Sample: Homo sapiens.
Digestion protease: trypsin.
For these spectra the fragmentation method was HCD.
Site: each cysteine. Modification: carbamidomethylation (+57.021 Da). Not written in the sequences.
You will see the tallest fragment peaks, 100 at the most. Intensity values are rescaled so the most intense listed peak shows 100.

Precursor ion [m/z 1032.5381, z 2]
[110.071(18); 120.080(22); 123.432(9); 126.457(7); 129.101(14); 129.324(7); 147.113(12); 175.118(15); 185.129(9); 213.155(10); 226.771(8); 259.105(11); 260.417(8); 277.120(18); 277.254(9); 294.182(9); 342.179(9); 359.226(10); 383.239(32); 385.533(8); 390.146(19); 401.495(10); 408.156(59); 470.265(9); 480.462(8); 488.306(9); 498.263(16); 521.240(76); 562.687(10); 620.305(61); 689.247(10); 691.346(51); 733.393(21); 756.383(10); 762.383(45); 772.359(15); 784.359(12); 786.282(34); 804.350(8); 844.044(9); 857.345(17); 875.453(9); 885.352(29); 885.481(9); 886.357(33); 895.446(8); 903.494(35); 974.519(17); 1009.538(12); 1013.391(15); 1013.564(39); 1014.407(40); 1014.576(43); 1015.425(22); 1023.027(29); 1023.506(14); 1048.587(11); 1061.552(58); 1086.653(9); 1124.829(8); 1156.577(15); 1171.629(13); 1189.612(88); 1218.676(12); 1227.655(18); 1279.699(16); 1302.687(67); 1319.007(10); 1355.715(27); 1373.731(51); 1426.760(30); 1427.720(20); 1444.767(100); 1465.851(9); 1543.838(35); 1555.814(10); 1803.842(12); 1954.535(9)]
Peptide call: [+42.0106]-FSMLVAAIQSAGLTETLNR, probability 99%
Mods: acetylation on the N-terminus | Molecular formula: C90H150N24O29S | Monoisotopic mass: 2063.0721 Da | Precursor mass error: -5.1 ppm | Matched intensity: 54% | Cleavages seen: 11 of 18 | Taxon: Homo sapiens | Neutral mass: 2063.062 Da | Stretches of unproven order: F1-S2, G12-N18
Peak annotations: 120.08: imm F | 175.12: y_1 | 185.13: int. AI | 259.11: b_2-H2O | 277.12: b_2 | 390.15: b_3-H2O | 408.16: b_3 | 521.24: b_4 | 620.31: b_5 | 691.35: b_6 | 762.38: b_7 | 875.45: b_8 | 885.48: y_8-H2O | 903.49: y_8 | 974.52: y_9 | 1061.55: y_10 | 1189.61: y_11 | 1302.69: y_12 | 1355.72: y_13-H2O | 1373.73: y_13 | 1426.76: y_14-H2O | 1427.72: y_14-NH3 | 1444.77: y_14 | 1543.84: y_15